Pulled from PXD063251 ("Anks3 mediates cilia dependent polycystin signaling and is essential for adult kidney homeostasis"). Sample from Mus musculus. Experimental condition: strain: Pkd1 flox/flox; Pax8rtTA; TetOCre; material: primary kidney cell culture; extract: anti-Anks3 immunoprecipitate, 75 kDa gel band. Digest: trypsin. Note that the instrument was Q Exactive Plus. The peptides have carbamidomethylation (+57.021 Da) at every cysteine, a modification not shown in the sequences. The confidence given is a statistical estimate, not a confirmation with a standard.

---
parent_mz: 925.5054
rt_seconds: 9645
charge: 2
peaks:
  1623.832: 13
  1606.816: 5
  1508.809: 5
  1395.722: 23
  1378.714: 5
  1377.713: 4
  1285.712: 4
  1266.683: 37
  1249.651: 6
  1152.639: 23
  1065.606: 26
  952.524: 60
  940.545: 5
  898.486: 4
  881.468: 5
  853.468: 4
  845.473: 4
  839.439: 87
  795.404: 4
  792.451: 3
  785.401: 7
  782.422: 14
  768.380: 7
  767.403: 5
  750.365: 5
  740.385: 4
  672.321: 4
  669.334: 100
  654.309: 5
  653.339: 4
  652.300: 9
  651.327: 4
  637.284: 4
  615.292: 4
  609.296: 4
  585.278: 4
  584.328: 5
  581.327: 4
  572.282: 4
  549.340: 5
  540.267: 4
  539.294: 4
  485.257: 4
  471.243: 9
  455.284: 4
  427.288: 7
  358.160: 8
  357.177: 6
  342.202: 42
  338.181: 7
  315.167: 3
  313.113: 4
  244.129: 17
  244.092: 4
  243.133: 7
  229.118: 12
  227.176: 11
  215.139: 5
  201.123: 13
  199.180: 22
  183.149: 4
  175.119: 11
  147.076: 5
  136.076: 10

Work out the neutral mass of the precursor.
1848.996 Da = 2 × (m/z − 1.00728).

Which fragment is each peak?
175.12	y1 +R
338.18	y2 +Y
572.28	y4 +SF
669.33	y5 +P
782.42	y6 +L
839.44	y7 +G
952.52	y8 +L
1065.61	y9 +L
1152.64	y10 +S
1266.68	y11 +N
1395.72	y12 +E
1508.81	y13 +L
1623.83	y14 +D
227.18	b2 +LL
342.20	b3 +D
455.28	b4 +L
584.33	b5 +E
785.40	b7 +NS
898.49	b8 +L
651.33	y5-H2O
1249.65	y11-NH3
1377.71	y12-H2O
1606.82	y14-NH3
768.38	b7-NH3
881.47	b8-NH3
199.18	a2
427.29	a4
201.12	int. SL
215.14	int. LE-CO
229.12	int. LD
243.13	int. LE
244.09	int. EN
315.17	int. NSL
357.18	int. LEN
358.16	int. DLE
471.24	int. LDLE
136.08	immonium Y
1378.71	y12-H2O isotope

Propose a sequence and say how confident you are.
LLDLENSLLGLPSFYR [0.99]